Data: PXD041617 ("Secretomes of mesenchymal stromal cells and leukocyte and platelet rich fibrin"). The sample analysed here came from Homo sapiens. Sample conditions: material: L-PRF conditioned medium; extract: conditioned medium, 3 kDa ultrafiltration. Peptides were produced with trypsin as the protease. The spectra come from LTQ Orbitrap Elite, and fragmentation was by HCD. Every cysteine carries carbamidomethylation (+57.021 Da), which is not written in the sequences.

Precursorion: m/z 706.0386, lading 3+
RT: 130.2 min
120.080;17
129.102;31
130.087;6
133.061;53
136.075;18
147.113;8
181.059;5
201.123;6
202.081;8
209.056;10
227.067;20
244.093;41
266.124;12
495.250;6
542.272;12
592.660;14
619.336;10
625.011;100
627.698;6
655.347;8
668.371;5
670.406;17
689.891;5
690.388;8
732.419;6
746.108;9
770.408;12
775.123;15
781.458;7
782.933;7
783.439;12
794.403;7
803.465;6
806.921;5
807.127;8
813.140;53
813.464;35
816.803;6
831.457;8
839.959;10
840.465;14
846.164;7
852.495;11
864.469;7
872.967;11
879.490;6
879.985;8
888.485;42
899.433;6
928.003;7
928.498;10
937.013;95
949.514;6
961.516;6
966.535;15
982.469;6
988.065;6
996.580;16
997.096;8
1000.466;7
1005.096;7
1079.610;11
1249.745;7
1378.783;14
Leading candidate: DQPPNSVEGLLNALRYTTK (confidence 99%)
Modifications: none; Elemental formula: C92H150N26O31; Mass error: -1.0 ppm; Bond coverage: 12 of 18; Protein: CYFIP-related Rac1 interactor B (CYRIB, Q9NUQ9); Protein positions: 290-308
Peak annotations: {"y1-18": 129.102, "y1-17": 130.087, "immonium Y": 136.075, "y1": 147.113, "b2-17": 227.067, "b2": 244.093, "y4-17": 495.250, "y16^3": 592.660, "y17^3": 625.011, "y5": 668.371, "y12^2": 689.891, "y12^2 isotope": 690.388, "y6": 781.458, "y14^2": 782.933, "y14^2 isotope": 783.439, "b15-17^2": 794.403, "y15-17^2": 831.457, "y15^2": 839.959, "y15^2 isotope": 840.465, "y7": 852.495, "y16-18^2": 879.490, "y16-17^2": 879.985, "y16^2": 888.485, "y17-18^2": 928.003, "y17-17^2": 928.498, "y17^2": 937.013, "y8-17": 949.514, "y8": 966.535, "y9": 1079.610, "y11": 1249.745, "y12": 1378.783}